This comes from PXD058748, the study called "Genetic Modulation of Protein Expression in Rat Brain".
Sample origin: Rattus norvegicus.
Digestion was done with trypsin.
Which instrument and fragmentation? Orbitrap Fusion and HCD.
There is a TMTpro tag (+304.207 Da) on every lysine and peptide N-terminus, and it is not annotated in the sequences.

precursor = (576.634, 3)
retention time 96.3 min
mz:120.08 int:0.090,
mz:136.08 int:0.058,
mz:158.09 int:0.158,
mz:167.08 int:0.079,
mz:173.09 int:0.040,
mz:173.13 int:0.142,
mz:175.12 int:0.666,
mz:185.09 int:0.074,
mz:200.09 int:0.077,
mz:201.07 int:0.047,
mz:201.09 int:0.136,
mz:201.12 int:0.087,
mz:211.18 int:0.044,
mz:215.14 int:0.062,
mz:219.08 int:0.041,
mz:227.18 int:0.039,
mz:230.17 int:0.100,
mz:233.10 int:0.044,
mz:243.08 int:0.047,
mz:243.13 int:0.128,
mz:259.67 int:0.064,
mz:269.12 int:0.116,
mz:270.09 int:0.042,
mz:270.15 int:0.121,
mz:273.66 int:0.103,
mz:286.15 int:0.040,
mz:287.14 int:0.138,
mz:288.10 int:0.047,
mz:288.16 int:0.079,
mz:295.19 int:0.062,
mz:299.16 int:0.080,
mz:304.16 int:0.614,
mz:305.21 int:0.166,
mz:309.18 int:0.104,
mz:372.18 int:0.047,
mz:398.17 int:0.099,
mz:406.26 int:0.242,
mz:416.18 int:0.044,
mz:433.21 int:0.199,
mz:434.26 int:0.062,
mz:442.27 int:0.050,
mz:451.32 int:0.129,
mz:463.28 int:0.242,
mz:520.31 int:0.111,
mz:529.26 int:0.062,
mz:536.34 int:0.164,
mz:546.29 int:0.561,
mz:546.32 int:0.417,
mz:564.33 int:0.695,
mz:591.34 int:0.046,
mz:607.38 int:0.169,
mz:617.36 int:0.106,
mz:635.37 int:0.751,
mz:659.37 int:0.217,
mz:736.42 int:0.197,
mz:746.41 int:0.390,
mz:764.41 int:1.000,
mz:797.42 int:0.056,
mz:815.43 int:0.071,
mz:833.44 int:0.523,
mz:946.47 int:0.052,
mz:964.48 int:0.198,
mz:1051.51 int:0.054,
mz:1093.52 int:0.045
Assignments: 158.09 -> y1-NH3; 173.09 -> internal TA; 173.13 -> internal SI-CO; 175.12 -> y1; 201.07 -> internal MS-H2O; 201.09 -> internal AE; 201.12 -> internal SI; 215.14 -> internal LE-CO; 219.08 -> internal MS; 227.18 -> internal IL; 243.13 -> internal LE; 270.15 -> internal SSI-H2O; 286.15 -> y2-H2O; 287.14 -> y2-NH3; 288.16 -> internal SSI; 304.16 -> y2; 305.21 -> cleaved tag; 372.18 -> internal LEE; 406.26 -> b1; 416.18 -> y3-NH3; 433.21 -> y3; 463.28 -> b2; 529.26 -> y4-NH3; 536.34 -> a3; 546.29 -> y4; 546.32 -> b3-H2O; 564.33 -> b3; 607.38 -> a4; 617.36 -> b4-H2O; 635.37 -> b4; 659.37 -> y5; 736.42 -> a5; 746.41 -> y6; 764.41 -> b5; 815.43 -> y7-H2O; 833.44 -> y7; 946.47 -> y8-H2O; 964.48 -> y8; 1051.51 -> b8-H2O; 1093.52 -> y9
Top hit: TGTAEMSSILEER, 99%
PTMs: only the fixed ones
Elemental formula: C65[13C]7H123N17[15N]2O27S
Calculated monoisotopic mass: 1726.8732 Da
Intensity explained: 84%
Bond coverage: 12 of 12
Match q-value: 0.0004
Residues whose order the peaks leave open: none